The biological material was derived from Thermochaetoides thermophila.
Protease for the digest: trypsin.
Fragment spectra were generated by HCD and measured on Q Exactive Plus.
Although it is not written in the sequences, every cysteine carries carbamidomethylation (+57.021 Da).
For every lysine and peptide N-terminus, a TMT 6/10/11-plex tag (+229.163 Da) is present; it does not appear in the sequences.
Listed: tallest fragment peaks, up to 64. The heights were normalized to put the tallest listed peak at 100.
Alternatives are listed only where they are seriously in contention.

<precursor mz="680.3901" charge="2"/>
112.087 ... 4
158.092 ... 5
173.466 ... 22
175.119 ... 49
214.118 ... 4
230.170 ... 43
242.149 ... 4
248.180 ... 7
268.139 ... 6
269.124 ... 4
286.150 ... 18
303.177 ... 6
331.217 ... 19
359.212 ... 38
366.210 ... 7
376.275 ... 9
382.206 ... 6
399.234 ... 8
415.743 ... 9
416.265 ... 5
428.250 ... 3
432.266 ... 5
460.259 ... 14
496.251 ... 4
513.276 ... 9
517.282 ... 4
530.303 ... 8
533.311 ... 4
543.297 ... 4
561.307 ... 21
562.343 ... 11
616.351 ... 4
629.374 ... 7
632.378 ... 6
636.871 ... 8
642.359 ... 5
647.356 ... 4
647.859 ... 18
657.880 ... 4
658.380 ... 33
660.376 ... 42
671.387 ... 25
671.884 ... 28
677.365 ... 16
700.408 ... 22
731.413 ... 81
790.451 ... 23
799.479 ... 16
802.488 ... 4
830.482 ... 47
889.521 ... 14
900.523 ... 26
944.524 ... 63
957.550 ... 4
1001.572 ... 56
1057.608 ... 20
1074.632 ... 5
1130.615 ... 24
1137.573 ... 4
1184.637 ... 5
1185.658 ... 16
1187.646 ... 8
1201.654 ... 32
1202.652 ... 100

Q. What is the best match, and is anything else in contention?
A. ETTVAVNLQR
Probability: 99%

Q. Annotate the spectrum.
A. 731.413 (b5), 944.524 (b7), 1001.572 (y9), 175.119 (y1), 830.482 (b6), 230.170 (tag ion), 660.376 (b4), 359.212 (b1), 671.884 (parent-NH3++), 900.523 (y8), 671.387 (parent-H2O++), 700.408 (y6), 561.307 (b3), 1057.608 (b8), 331.217 (a1), 286.150 (y2-NH3), 1185.658 (b9), 799.479 (y7), 460.259 (b2), 513.276 (y4-NH3), 530.303 (y4), 399.234 (y3-NH3), 629.374 (y5), 632.378 (a4), 303.177 (y2), 642.359 (b4-H2O), 158.092 (y1-NH3), 416.265 (y3), 432.266 (a2), 543.297 (b3-H2O), 112.087 (Imm-R-NH3), 214.118 (internal VN), 242.149 (internal LQ), 533.311 (a3), 802.488 (a6)

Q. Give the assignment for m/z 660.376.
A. m/z 660.376 represents b4, namely the first 4 residues (ETTV), charge 1+.